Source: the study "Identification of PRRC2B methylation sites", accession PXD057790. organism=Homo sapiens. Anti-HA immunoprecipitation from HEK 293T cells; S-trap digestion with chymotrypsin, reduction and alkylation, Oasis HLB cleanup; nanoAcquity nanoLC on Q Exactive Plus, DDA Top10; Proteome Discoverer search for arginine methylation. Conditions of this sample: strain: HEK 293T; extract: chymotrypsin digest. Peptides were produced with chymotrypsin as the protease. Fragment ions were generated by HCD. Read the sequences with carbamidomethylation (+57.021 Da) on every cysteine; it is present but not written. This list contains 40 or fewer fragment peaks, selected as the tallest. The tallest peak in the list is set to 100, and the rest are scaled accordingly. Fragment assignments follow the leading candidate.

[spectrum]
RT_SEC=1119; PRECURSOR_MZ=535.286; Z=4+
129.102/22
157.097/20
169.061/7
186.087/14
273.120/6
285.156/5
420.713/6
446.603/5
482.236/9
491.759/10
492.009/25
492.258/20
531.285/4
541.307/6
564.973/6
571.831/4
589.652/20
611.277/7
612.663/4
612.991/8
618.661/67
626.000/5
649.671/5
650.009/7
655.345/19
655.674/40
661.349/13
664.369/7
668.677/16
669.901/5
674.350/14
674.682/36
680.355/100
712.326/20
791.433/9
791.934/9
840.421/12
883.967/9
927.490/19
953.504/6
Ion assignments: y4 = 482.236, y5 +E = 611.277, y6 +T = 712.326, y7 +K = 840.421, y7^2+ = 420.713, y8 +I = 953.504, y9^2+ +K = 541.307, y11^3+ +KK = 446.603, y13^2+ +ED = 791.433, y15^2+ +GQ = 883.967, y15^3+ = 589.652, y16^2+ +S = 927.490, y16^3+ = 618.661, y17^3+ +Q = 661.349, y18^3+ +G = 680.355, b2 +VG = 157.097, b3 +Q = 285.156, a2 = 129.102, GQ internal = 186.087, GQS internal = 273.120, y13^2+ M+1 = 791.934
Candidate: VGQSGQEDKKKIKTESGRY
ID confidence: firm
Cleavages seen: 12 of 18; Species: Homo sapiens; Observed mass: 2137.115 Da